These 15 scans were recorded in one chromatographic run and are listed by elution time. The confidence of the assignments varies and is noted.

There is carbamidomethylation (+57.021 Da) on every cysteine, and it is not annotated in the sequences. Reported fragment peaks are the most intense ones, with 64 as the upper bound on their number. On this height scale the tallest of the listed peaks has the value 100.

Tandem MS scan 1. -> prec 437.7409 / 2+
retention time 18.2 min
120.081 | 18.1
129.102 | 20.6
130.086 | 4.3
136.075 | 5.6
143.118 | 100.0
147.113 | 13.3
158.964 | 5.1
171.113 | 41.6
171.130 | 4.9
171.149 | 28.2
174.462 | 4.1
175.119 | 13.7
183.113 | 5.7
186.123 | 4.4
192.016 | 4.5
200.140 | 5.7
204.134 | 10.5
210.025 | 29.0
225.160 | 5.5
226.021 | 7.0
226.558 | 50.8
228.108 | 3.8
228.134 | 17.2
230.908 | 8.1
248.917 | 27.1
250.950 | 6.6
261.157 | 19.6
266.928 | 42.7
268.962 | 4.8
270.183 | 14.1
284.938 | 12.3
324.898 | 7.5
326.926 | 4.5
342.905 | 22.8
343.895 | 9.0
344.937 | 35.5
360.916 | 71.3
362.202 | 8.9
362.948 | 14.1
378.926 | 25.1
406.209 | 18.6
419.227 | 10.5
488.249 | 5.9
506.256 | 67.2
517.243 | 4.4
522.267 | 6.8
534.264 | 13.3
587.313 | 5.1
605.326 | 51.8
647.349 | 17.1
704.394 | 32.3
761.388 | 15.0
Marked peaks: 175.119 is y1, 200.140 is a2, 228.134 is b2, 406.209 is y4, 517.243 is y5-NH3, 534.264 is y5, 647.349 is y6, 761.388 is y7
Candidate peptides: {"LNLQGSSR": "90%"}
Modified residues: none; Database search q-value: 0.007; Residues the ladder does not order: G5-S7
Further peaks fit a co-eluting peptide: GIVVSGTGGK (2+), giving 147.113 is y1, 171.113 is b2, 204.134 is y2, 261.157 is y3, 270.183 is b3, 362.202 is y4, 419.227 is y5, 506.256 is y6, 605.326 is y7, 704.394 is y8

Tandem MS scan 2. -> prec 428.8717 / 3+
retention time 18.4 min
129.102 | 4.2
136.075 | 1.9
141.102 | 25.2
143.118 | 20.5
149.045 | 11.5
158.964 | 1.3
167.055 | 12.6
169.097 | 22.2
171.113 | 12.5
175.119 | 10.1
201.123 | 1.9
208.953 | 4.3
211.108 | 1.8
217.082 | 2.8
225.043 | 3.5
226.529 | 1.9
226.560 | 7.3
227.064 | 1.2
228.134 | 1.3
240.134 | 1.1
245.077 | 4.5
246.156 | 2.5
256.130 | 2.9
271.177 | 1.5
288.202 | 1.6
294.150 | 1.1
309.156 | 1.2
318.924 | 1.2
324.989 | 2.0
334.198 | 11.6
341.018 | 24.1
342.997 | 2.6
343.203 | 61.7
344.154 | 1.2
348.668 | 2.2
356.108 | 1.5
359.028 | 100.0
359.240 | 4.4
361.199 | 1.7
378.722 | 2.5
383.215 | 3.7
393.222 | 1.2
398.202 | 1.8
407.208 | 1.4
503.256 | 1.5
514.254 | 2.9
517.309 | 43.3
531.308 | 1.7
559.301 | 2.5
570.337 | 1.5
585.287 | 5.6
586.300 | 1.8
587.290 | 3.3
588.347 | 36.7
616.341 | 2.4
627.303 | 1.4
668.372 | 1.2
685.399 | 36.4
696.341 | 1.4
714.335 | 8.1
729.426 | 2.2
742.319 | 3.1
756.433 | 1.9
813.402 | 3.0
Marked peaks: 175.119 is y1, 211.108 is b2-NH3, 228.134 is b2, 246.156 is y2, 348.668 is y6-H2O++, 383.215 is y3, 398.202 is y7-H2O++, 407.208 is y7++, 514.254 is y4, 585.287 is y5, 714.335 is y6, 813.402 is y7
Candidate peptides: {"VQDEVEAMHAR": "90%"}
Modified residues: none; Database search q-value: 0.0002; Residues the ladder does not order: V1-Q2, D3-E4
Further peaks fit a co-eluting peptide: VAPASAAIR (2+), giving 171.113 is b2, 288.202 is y2, 359.240 is y3, 517.309 is y5, 588.347 is y6, 685.399 is y7, 756.433 is y8

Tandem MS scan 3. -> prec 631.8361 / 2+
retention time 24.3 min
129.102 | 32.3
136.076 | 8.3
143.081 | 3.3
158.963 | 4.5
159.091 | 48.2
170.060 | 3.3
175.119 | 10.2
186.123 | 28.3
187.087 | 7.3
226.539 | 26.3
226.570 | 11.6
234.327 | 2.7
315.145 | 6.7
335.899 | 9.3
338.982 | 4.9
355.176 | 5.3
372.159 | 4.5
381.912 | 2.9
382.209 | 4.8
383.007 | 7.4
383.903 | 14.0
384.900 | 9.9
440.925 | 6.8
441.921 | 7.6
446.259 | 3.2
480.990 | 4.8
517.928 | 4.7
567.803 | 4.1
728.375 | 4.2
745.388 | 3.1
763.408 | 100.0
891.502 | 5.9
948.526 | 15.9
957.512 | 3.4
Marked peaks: 136.076 is imm. Y, 159.091 is imm. W, 175.119 is y1, 186.123 is internal GK, 315.145 is b3, 382.209 is y7++, 446.259 is y8++, 567.803 is y10++, 763.408 is y7, 891.502 is y8, 948.526 is y9
Candidate peptides: {"GAWGKPYGTVAR": "90%"}
Modified residues: none; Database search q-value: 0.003; Residues the ladder does not order: G1-A2, P6-A11

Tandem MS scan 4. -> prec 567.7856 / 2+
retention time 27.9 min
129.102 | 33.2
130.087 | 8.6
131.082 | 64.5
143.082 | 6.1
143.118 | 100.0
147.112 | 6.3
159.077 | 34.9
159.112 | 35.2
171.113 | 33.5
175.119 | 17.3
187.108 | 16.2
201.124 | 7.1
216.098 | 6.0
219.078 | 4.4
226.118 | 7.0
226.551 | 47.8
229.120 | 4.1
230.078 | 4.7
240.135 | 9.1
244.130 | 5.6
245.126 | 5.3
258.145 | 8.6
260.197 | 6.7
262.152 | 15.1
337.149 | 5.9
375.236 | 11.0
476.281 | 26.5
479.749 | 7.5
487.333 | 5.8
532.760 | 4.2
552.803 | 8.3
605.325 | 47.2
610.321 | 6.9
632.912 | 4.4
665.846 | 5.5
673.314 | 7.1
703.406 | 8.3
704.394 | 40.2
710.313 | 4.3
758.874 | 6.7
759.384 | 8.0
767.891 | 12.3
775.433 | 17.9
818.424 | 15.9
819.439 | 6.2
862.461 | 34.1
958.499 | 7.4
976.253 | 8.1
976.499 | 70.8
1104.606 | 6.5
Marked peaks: 129.102 is y1-H2O, 130.087 is y1-NH3, 131.082 is a2, 147.112 is y1, 159.077 is b2, 216.098 is b3, 260.197 is y2, 479.749 is y9-H2O++, 487.333 is y4, 703.406 is y6, 818.424 is y7, 958.499 is y9-H2O, 976.499 is y9
Candidate peptides: {"SAGTDTDNILK": "99%"}
Modified residues: none; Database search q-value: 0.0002; Residues the ladder does not order: S1-A2, T6-D7, N8-I9

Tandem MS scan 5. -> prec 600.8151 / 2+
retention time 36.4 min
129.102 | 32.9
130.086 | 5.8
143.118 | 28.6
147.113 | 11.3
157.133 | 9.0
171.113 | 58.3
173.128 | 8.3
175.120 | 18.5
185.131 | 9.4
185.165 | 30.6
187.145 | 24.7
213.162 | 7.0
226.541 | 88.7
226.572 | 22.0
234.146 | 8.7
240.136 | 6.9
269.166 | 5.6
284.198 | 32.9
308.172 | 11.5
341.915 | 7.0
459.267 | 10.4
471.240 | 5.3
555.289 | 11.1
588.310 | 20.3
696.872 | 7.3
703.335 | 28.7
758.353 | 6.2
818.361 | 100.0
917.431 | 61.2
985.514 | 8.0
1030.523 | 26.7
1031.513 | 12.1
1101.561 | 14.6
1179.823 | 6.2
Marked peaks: 143.118 is a2, 157.133 is internal AL-CO, 171.113 is b2, 175.120 is y1, 185.131 is internal AL, 185.165 is internal LV-CO, 213.162 is internal LV, 284.198 is b3, 459.267 is y4, 588.310 is y5, 703.335 is y6, 818.361 is y7, 917.431 is y8, 1030.523 is y9, 1101.561 is y10
Candidate peptides: {"VALVDDEANVR": "99%"}
Modified residues: none; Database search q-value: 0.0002; Residues the ladder does not order: A8-V10

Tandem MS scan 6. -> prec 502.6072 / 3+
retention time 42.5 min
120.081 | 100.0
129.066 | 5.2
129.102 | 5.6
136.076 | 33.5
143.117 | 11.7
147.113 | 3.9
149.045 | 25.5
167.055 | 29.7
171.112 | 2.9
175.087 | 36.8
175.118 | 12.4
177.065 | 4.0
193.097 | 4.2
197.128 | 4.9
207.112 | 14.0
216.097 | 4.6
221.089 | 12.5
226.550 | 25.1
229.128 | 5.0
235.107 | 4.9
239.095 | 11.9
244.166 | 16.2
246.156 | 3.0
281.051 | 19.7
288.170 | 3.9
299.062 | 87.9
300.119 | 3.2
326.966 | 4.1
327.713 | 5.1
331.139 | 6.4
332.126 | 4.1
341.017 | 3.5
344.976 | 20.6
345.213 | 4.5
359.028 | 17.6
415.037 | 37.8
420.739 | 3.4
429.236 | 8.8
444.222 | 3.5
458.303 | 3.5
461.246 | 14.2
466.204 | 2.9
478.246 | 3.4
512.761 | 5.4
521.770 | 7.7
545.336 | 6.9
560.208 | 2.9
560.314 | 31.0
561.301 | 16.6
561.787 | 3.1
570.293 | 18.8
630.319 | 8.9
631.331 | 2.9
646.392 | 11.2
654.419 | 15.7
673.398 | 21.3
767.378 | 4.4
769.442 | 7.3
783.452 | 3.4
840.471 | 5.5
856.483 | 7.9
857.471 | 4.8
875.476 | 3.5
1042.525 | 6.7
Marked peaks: 143.117 is a2, 171.112 is b2, 175.118 is y1, 630.319 is y6, 767.378 is y7
Candidate peptides: {"GIAAIEAIHPSAAER": "90%"}
Modified residues: none; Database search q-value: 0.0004; Residues the ladder does not order: G1-I2, A3-I8, P10-E14
Further peaks fit a co-eluting peptide: YGFPSDGHTSVLAR (3+), giving 246.156 is y2, 545.336 is y5, 646.392 is y6, 783.452 is y7, 840.471 is y8, 1042.525 is y10

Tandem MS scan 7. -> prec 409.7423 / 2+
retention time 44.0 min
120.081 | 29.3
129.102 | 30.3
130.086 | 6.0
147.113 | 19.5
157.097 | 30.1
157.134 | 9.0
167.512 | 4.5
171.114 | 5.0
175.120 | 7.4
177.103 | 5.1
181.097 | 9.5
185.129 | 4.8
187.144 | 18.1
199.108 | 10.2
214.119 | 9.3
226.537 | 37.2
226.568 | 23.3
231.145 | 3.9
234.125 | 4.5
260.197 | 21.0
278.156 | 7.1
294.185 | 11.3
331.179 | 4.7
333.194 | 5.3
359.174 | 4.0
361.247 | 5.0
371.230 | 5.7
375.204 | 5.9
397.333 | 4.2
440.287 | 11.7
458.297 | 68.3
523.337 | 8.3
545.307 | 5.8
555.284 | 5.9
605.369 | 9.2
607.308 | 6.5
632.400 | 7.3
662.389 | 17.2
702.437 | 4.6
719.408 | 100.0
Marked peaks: 120.081 is imm. F, 129.102 is a2, 130.086 is y1-NH3, 147.113 is y1, 157.097 is b2, 171.114 is internal PT-CO, 181.097 is internal PT-H2O, 199.108 is internal PT, 214.119 is b3, 260.197 is y2, 294.185 is y5-H2O++, 359.174 is internal GGFP, 361.247 is y3, 440.287 is y4-H2O, 458.297 is y4, 605.369 is y5, 662.389 is y6, 719.408 is y7
Candidate peptides: {"VGGFPTLK": "99%"}
Modified residues: none; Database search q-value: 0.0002; Residues the ladder does not order: none

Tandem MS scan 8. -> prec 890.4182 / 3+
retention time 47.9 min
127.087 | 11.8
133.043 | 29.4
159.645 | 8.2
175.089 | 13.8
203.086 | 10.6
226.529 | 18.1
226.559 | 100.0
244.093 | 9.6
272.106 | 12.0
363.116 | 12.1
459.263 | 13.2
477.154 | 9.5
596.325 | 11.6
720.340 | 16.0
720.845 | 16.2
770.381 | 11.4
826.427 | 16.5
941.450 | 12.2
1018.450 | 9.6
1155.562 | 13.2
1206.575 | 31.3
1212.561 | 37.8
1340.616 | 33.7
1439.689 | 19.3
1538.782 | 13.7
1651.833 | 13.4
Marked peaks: 133.043 is imm. C(cam), 175.089 is a2, 203.086 is b2, 244.093 is internal QD, 363.116 is b3, 459.263 is y4, 596.325 is y5, 720.340 is y13++, 720.845 is y13++ 13C, 826.427 is y15++, 941.450 is y8, 1155.562 is y10, 1212.561 is y11, 1340.616 is y12, 1439.689 is y13, 1538.782 is y14, 1651.833 is y15
Candidate peptides: {"AMCANQDQVIVVQGDVTDEHGVQR": "90%"}
Modified residues: only the fixed ones; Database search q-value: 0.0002; Residues the ladder does not order: A1-M2, A4-V9, D15-V16, T17-E19, G21-R24

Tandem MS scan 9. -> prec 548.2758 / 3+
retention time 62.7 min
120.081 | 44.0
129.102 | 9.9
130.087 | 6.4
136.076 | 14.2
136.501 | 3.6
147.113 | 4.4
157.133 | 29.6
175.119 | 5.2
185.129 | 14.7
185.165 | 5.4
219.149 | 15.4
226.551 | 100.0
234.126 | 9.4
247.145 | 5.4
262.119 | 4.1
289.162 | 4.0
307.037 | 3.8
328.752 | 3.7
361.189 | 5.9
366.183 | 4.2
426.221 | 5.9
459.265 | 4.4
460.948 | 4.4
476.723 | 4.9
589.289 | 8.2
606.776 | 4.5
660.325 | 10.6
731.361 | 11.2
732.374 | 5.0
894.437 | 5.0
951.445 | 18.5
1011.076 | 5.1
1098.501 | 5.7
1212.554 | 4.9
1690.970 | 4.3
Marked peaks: 120.081 is imm. F, 136.076 is imm. Y, 157.133 is a2, 175.119 is y1, 185.129 is b2, 219.149 is internal FV-CO, 234.126 is internal NF-CO, 247.145 is internal FV, 262.119 is internal NF, 289.162 is y3, 361.189 is internal FVN, 366.183 is y7++, 426.221 is y4, 589.289 is y5, 606.776 is y11++, 660.325 is y6, 731.361 is y7, 732.374 is b7-NH3, 894.437 is y8, 951.445 is y9, 1098.501 is y10, 1212.554 is y11
Candidate peptides: {"AIFVNFGYAAYHGGR": "99%"}
Modified residues: none; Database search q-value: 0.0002; Residues the ladder does not order: A1-I2, F3-V4

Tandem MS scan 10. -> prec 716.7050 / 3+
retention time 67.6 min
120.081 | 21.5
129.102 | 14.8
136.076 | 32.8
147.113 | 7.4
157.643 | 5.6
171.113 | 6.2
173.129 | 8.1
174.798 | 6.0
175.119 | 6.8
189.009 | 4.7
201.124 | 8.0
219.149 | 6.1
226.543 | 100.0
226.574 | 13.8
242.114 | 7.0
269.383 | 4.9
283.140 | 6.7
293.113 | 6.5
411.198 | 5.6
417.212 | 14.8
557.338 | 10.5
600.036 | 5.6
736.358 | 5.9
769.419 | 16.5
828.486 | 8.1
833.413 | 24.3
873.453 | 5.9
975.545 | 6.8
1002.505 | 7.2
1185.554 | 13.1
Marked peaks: 129.102 is y1-H2O, 136.076 is imm. Y, 147.113 is y1, 173.129 is a2, 201.124 is b2, 283.140 is internal PGQ, 411.198 is internal PGQQ, 417.212 is y8++, 736.358 is y7, 769.419 is y8-CH4SO, 833.413 is y8
Candidate peptides: {"VTPGQQISVYELPSM[Oxidation]GLQGK": "60%", "anything else": "40%"}

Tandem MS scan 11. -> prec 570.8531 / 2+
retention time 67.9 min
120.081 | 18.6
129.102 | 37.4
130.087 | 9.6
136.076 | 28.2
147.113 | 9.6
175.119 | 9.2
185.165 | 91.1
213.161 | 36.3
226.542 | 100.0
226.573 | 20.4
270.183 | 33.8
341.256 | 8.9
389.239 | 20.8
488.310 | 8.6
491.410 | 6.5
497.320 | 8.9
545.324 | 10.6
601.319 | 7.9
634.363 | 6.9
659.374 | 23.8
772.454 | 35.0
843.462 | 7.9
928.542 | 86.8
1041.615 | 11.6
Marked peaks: 129.102 is y1-H2O, 130.087 is y1-NH3, 147.113 is y1, 185.165 is a2, 213.161 is b2, 270.183 is b3, 389.239 is y3, 488.310 is y4, 545.324 is y5, 659.374 is y6, 772.454 is y7, 928.542 is y9, 1041.615 is y10
Candidate peptides: {"VLGVLNGVLEK": "99%"}
Modified residues: none; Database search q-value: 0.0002; Residues the ladder does not order: L9-E10

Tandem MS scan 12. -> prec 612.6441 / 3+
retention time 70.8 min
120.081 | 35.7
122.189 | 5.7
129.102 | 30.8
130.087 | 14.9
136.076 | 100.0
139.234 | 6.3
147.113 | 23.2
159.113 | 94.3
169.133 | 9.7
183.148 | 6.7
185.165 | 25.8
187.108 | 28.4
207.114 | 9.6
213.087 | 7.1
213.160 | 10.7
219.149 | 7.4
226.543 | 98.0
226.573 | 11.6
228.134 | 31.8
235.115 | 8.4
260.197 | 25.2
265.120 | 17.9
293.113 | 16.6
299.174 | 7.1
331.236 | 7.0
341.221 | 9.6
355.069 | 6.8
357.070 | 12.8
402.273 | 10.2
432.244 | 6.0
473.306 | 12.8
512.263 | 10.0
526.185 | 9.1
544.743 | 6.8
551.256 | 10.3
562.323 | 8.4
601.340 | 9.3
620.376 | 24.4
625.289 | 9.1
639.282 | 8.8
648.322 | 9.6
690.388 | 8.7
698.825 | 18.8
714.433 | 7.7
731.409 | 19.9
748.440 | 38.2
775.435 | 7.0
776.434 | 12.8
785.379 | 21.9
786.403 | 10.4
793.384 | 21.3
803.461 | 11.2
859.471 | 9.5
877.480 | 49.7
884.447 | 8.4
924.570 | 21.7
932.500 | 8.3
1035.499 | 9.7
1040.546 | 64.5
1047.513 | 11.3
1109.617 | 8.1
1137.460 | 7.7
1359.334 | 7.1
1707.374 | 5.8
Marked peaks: 120.081 is imm. F, 129.102 is y1-H2O, 130.087 is y1-NH3, 136.076 is imm. Y, 147.113 is y1, 228.134 is b3, 260.197 is y2, 341.221 is b4, 432.244 is y4, 625.289 is y11++, 648.322 is y6, 698.825 is y12++, 785.379 is y7, 884.447 is y8, 1047.513 is y9
Candidate peptides: {"AGVLVFSDYVHTDGDLK": "99%"}
Modified residues: none; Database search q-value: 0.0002; Residues the ladder does not order: A1-V3, S7-D8, T12-D13, G14-D15

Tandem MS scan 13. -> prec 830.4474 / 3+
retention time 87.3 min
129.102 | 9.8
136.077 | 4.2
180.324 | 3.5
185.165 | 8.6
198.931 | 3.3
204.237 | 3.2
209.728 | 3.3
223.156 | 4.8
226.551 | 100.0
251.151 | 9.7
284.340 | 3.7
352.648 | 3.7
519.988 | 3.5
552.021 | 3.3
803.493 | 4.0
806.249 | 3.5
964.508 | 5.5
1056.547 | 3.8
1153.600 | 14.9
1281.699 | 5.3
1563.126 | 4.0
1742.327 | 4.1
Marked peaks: 223.156 is a2, 251.151 is b2, 964.508 is b9, 1056.547 is y9, 1153.600 is y10, 1281.699 is y11
Candidate peptides: {"HLITAADLELMKPTAFFINTSR": "60%", "anything else": "40%"}

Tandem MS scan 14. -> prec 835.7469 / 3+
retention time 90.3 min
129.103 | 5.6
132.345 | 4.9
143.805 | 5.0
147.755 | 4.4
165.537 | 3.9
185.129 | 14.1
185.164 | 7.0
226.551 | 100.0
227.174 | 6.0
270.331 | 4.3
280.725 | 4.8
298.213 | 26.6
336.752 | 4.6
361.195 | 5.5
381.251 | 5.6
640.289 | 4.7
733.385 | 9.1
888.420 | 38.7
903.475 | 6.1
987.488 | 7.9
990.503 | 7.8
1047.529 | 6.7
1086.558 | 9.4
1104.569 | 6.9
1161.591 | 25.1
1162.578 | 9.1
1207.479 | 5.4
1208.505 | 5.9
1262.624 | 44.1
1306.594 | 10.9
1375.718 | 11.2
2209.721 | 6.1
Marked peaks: 361.195 is y2, 888.420 is y7, 987.488 is y8, 1086.558 is y9, 1162.578 is y21-H2O++, 1306.594 is b12
Candidate peptides: {"YFGGHSDLLCGVLVVPTEAEWR": "60%", "anything else": "40%"}

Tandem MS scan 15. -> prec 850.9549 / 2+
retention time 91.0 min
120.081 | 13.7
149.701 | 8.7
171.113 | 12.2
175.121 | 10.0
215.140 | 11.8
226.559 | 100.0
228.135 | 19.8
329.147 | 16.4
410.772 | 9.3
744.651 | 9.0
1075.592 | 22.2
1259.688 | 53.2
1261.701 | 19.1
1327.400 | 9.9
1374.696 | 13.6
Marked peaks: 171.113 is b2, 175.121 is y1, 228.135 is b3, 329.147 is internal GGVD, 1075.592 is y8, 1259.688 is y10, 1374.696 is y11
Candidate peptides: {"IGGVDPSPEYVLLWR": "90%"}
Modified residues: none; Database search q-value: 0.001; Residues the ladder does not order: I1-G2, P6-S7, P8-W14

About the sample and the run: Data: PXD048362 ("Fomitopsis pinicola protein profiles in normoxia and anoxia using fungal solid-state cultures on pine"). Taxonomy: Fomitopsis pinicola. Digested with trypsin. Mass spectrometer: Orbitrap Exploris 480.